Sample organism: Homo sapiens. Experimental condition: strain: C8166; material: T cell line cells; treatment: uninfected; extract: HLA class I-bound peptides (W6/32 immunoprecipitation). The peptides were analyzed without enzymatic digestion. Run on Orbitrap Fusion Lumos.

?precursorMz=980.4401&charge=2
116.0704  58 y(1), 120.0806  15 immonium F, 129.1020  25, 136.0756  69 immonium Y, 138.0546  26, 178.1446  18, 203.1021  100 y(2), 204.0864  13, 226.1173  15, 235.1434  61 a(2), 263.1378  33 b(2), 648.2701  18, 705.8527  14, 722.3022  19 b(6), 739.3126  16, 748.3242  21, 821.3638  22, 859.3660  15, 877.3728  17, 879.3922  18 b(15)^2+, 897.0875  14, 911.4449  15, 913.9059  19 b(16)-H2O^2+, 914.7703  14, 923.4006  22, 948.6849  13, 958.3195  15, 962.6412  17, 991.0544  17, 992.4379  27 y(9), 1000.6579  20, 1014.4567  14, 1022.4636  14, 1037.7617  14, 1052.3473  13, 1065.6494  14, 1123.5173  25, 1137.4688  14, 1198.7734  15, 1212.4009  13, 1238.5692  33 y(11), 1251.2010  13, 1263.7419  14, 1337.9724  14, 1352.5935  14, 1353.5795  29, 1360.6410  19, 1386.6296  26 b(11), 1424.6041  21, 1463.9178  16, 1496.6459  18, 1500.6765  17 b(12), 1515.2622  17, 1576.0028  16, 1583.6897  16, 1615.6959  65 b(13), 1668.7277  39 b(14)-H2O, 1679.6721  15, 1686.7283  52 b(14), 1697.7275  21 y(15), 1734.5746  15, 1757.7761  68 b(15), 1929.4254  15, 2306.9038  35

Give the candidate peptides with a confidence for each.
1. YVDDTQFVRFDNDAASP - 99%

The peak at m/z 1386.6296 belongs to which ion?
The ion b(11) gives the peak at m/z 1386.6296; it corresponds to the first 11 residues (YVDDTQFVRFD), charge 1+.

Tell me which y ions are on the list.
y1, y2, y9, y11 and y15.

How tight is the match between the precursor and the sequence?
Theory gives m/z 980.4396; the error is then +0.5 ppm.

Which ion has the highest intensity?
m/z 203.1021 is assigned as y(2), that is, the last 2 residues (SP), charge 1+.